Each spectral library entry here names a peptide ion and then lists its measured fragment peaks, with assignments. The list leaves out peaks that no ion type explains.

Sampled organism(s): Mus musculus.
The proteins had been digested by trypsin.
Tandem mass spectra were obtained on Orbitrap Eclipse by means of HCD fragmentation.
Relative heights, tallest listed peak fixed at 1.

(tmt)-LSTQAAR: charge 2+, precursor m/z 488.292
x:158.092; i:0.202; assignment:y1-17 / x:175.119; i:0.816; assignment:y1 / x:229.129; i:0.086; assignment:y2-17 / x:230.170; i:1.000; assignment:tag ion / x:315.259; i:0.090; assignment:a1 /
x:343.254; i:0.125; assignment:b1 / x:430.286; i:0.112; assignment:b2 / x:513.323; i:0.072; assignment:b3-18 / x:531.333; i:0.132; assignment:b3 / x:631.397; i:0.076; assignment:a4 /
x:633.330; i:0.118; assignment:y6 / x:659.392; i:0.221; assignment:b4 / x:730.428; i:0.106; assignment:b5
Estimated confidence: 98%

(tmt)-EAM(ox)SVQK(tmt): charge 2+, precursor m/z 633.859
x:230.170; i:1.000; assignment:tag ion / x:331.218; i:0.389; assignment:a1 / x:359.213; i:0.405; assignment:b1 / x:376.276; i:0.303; assignment:y1 / x:402.255; i:0.154; assignment:a2 /
x:430.250; i:0.255; assignment:b2 / x:487.308; i:0.055; assignment:y2-17 / x:504.334; i:0.230; assignment:y2 / x:513.287; i:0.157; assignment:b3-64 / x:600.319; i:0.271; assignment:b4-64 /
x:601.861; i:0.492; assignment:prec-64^2+ / x:603.403; i:0.250; assignment:y3 / x:690.435; i:0.175; assignment:y4 / x:699.388; i:0.124; assignment:b5-64 / x:773.472; i:0.103; assignment:y5-64 /
x:827.446; i:0.090; assignment:b6-64 / x:844.508; i:0.137; assignment:y6-64
Estimated confidence: 99%